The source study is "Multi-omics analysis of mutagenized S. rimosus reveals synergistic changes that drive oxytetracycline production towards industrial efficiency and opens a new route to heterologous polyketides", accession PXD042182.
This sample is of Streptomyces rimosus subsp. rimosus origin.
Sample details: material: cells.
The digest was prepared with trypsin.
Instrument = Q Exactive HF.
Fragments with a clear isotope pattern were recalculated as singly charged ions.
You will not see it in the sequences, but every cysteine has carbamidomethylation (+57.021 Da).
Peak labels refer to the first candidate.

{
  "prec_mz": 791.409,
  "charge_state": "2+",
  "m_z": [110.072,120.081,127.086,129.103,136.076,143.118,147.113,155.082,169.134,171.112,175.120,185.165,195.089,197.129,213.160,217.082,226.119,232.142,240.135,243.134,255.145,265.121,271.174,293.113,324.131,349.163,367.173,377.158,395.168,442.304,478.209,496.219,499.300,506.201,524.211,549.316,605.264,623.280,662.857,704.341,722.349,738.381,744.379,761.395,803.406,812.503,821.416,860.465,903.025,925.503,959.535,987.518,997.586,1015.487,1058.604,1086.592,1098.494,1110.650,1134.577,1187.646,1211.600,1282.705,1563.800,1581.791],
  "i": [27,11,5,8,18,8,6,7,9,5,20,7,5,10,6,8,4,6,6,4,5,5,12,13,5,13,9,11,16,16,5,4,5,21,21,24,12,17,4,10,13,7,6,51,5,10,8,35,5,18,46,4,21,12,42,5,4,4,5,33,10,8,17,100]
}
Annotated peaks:
175.120 → y1 +R
232.142 → y2 +G
549.316 → y5 +LFG
761.395 → y7 +PD
860.465 → y8 +V
959.535 → y9 +V
1058.604 → y10 +V
1187.646 → y11 +E
662.857 → y12^2 +H
395.168 → b4
524.211 → b5 +E
623.280 → b6 +V
722.349 → b7 +V
821.416 → b8 +V
377.158 → b4-H2O
506.201 → b5-H2O
605.264 → b6-H2O
803.406 → b8-H2O
1015.487 → b10-H2O
367.173 → a4
496.219 → a5
169.134 → VP-CO internal
195.089 → GH internal
197.129 → VP internal
324.131 → GHE internal
110.072 → imm H
120.081 → imm F
Proposed peptide: EAGHEVVVPDLFGGR
ID confidence: 90%
Mods: none; Molecular formula: C70H108N20O22; Bonds covered: 9 of 14; Protein match: Dienelactone hydrolase family protein (SRIMR7_30695, A0ABY3Z904); Residues: 53-67; Protein's organism: Streptomyces rimosus; Measured neutral mass: 1580.803 Da